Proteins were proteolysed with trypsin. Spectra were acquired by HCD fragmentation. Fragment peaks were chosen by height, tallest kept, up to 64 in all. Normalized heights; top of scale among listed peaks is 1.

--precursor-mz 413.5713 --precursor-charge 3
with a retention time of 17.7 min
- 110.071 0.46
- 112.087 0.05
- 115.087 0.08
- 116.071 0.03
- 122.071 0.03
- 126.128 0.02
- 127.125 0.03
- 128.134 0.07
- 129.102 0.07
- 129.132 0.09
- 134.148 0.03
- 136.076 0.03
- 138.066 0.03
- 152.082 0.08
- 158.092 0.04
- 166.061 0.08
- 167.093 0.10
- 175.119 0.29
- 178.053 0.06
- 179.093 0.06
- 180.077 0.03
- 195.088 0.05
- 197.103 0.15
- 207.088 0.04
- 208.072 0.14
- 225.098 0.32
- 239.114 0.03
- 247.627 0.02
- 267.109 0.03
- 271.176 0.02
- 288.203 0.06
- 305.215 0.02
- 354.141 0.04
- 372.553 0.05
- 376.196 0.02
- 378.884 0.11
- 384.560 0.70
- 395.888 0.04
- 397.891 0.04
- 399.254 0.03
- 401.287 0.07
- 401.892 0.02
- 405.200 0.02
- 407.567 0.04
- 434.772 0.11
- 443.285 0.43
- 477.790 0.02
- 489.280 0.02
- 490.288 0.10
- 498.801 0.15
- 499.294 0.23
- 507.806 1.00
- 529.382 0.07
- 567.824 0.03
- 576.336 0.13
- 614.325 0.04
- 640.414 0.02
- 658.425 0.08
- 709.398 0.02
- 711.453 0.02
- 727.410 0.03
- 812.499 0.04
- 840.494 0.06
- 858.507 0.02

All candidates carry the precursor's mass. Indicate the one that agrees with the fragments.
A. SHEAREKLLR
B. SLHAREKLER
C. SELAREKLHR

A, which is SHEAREKLLR.

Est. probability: 0.99
Interpreted peaks: 110.071 (Imm-H) | 112.087 (Imm-R-NH3) | 158.092 (y1-NH3+) | 175.119 (y1+) | 197.103 (a2+) | 207.088 (b2-H2O+) | 225.098 (b2+) | 239.114 (int(HE-CO)) | 267.109 (int(HE)) | 271.176 (y2-NH3+) | 288.203 (y2+) | 354.141 (b3+) | 384.560 (y9+++) | 399.254 (y6-NH3++) | 401.287 (y3+) | 407.567 (precursor-H2O+++) | 434.772 (y7-NH3++) | 443.285 (y7++) | 498.801 (y8-H2O++) | 499.294 (y8-NH3++) | 507.806 (y8++) | 529.382 (y4+) | 567.824 (y9-NH3++) | 576.336 (y9++) | 640.414 (y5-H2O+) | 658.425 (y5+)